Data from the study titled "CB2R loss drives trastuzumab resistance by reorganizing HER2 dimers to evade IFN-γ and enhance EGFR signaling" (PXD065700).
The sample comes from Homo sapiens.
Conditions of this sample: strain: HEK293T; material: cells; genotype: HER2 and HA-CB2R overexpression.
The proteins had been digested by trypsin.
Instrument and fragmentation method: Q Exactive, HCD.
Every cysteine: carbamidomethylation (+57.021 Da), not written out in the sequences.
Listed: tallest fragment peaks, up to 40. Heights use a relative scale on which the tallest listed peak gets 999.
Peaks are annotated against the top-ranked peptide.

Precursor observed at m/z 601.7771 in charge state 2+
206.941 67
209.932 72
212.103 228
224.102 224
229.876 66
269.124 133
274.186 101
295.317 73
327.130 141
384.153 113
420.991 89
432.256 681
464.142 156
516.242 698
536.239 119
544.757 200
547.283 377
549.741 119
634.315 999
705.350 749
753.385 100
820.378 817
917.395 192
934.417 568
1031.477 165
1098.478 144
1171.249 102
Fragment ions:
ion	m/z
PN internal	212.103
b3	269.124
y2	274.186
PND internal	327.130
GPND internal	384.153
y4	432.256
y10++	516.242
y11-NH3++	536.239
y11++	544.757
y5	547.283
y6	634.315
y7	705.350
y8	820.378
y9-NH3	917.395
y9	934.417
y10	1031.477
ID: NGPNDASDGTVR (confidence 0.99)
PTMs: none
Calculated monoisotopic mass: 1201.5323 Da
Precursor error: +6.1 ppm
Backbone bonds with an ion: 9 of 11
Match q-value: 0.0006
Source protein: Heterogeneous nuclear ribonucleoprotein H3 (HNRNPH3, P31942)
Organism: Homo sapiens
Measured neutral mass: 1201.540 Da
Termini: one end was not made by the enzyme
Order not fixed by the main ion series: G9-T10, V11-R12